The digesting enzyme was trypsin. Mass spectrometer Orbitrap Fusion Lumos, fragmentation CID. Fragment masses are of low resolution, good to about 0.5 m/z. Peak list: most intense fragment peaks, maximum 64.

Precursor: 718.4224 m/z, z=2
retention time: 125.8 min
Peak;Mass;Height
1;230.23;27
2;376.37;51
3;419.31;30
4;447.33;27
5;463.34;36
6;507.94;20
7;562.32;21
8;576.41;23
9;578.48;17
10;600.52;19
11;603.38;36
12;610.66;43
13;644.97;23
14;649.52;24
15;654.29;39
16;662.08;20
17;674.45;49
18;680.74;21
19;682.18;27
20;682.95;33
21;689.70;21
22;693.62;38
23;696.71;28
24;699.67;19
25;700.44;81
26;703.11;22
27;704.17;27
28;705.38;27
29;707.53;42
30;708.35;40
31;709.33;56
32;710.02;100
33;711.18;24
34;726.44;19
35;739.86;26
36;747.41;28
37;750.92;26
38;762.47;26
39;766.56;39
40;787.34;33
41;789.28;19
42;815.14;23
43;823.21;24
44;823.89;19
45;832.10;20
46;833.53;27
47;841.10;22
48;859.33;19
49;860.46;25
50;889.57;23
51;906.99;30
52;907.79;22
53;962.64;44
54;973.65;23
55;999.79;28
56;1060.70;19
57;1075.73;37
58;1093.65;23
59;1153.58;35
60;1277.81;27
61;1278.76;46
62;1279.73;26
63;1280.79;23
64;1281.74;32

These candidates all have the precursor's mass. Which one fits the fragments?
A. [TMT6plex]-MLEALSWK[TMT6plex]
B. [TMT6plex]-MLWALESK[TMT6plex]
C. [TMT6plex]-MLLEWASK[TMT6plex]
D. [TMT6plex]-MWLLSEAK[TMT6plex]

A, peptide [TMT6plex]-MLEALSWK[TMT6plex].

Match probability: 99%
Annotated peaks:
y1 376.37
y2 562.32
y3 649.52
y4 762.47
y5 833.53
y6 962.64
y7 1075.73
b3 603.38
b4 674.45
b7 1060.70
parent-18(2+) 709.33